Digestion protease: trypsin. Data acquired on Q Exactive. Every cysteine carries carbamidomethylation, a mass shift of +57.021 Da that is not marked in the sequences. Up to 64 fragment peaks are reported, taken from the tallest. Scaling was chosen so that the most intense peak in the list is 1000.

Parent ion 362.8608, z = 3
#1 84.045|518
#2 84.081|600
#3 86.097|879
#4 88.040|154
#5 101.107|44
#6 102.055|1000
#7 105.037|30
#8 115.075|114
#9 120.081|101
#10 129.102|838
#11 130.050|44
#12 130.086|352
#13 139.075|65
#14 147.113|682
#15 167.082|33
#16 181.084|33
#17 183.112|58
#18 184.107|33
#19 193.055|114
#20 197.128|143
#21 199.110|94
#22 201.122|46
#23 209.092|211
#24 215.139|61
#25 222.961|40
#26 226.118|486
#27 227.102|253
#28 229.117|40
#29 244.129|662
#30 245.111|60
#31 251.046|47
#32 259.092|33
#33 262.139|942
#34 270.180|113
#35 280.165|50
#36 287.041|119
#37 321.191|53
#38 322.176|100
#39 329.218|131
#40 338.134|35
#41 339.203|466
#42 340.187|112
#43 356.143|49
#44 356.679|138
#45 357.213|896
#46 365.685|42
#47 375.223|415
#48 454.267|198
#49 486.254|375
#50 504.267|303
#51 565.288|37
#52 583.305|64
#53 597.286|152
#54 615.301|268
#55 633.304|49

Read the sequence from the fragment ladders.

The precursor is at m/z 362.8608, its charge is 3+, and its neutral mass is 1085.561 Da.

With water plus a proton (19.018) as the starting point, the y ladder from the C-terminus reads:
y1 147.113: +128.095 = K
y2 262.139: +115.026 = D
y3 375.223: +113.084 = L/I
y4 504.267: +129.044 = E
y5 633.304: +129.037 = E
Between the last y ion and the whole peptide (MH+): 453.26 = a gap that this step does not resolve

b series, N-terminal residue first, counted from a proton (1.007):
b2 244.129: +243.122 = perhaps D + K, or R + S (order unknown)
b3 357.213: +113.084 = L/I
b4 454.267: +97.054 = P
b5 583.305: +129.038 = E

So far the sequence reads (243.122 Da)LPEELDK, with masses in place of the unread parts. L = Leu or Ile.

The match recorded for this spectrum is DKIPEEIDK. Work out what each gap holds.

243.122: DK, 243.122 by calculation
The peptide's calculated mass is 1085.560 Da.

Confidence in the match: 99%
Peak assignments: 102.055 [immonium E], 262.139 [y2], 357.213 [b3], 86.097 [immonium L/I], 129.102 [y1-H2O], 147.113 [y1], 244.129 [b2], 84.081 [immonium K-NH3], 84.045 [immonium E-H2O], 226.118 [b2-H2O], 339.203 [b3-H2O], 375.223 [y3], 486.254 [y4-H2O], 130.086 [y1-NH3], 504.267 [y4], 615.301 [y5-H2O], 227.102 [b2-NH3], 454.267 [b4], 88.040 [a1], 356.679 [b6²⁺], 329.218 [a3], 340.187 [b3-NH3], 583.305 [b5], 245.111 [y2-NH3], 633.304 [y5], 356.143 [internal PEE], 201.122 [internal ID-CO], 101.107 [immonium K], 365.685 [y6²⁺], 229.117 [internal ID], 338.134 [internal PEE-H2O], 259.092 [internal EE]